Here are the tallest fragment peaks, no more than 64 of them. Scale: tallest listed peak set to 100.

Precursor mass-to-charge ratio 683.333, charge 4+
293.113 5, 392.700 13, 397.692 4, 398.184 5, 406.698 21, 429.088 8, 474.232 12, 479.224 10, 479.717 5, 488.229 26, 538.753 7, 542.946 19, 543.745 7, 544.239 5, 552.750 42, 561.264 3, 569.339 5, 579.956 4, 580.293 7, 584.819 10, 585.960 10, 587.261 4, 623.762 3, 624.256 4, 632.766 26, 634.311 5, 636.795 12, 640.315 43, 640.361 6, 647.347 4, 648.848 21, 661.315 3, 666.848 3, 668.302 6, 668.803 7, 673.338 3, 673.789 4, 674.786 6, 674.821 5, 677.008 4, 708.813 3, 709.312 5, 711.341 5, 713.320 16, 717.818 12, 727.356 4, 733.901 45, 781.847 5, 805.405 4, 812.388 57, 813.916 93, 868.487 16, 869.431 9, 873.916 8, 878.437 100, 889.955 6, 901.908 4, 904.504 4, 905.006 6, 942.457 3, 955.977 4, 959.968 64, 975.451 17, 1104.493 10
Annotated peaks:
- 293.11: internal YE
- 397.69: b7-H2O²⁺
- 398.18: b7-NH3²⁺
- 406.70: b7²⁺
- 479.22: b8-H2O²⁺
- 479.72: b8-NH3²⁺
- 488.23: b8²⁺
- 542.95: y15³⁺
- 543.75: b9-H2O²⁺
- 544.24: b9-NH3²⁺
- 552.75: b9²⁺
- 569.34: y5
- 584.82: y11²⁺
- 585.96: y16³⁺
- 623.76: b10-H2O²⁺
- 624.26: b10-NH3²⁺
- 632.77: b10²⁺
- 640.32: y17³⁺
- 648.85: y12²⁺
- 673.34: y18³⁺
- 673.79: b11-NH3²⁺
- 708.81: b12-H2O²⁺
- 709.31: b12-H2O²⁺ isotope
- 711.34: internal PRDENV
- 713.32: b6
- 717.82: b12²⁺
- 733.90: y14²⁺
- 781.85: b13²⁺
- 805.41: y15-NH3²⁺
- 812.39: b7
- 813.92: y15²⁺
- 868.49: y8
- 869.43: y16-H2O²⁺
- 878.44: y16²⁺
- 959.97: y17²⁺
- 975.45: b8
- 1104.49: b9
Rank 1: TPRDENVYEC[+57.0215]VAQNSVGEITIHAK, probability 90%
Formula: C115H184N34O41S
Cleavages seen: 9 of 23
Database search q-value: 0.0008

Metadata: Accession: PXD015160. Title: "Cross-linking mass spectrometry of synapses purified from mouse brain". The sample was taken from Mus musculus. Sample details: material: hippocampal synaptosomes; treatment: DSSO cross-linking. Cleaved with trypsin. The fragmentation method was CID, and the measurements were made on LTQ Orbitrap.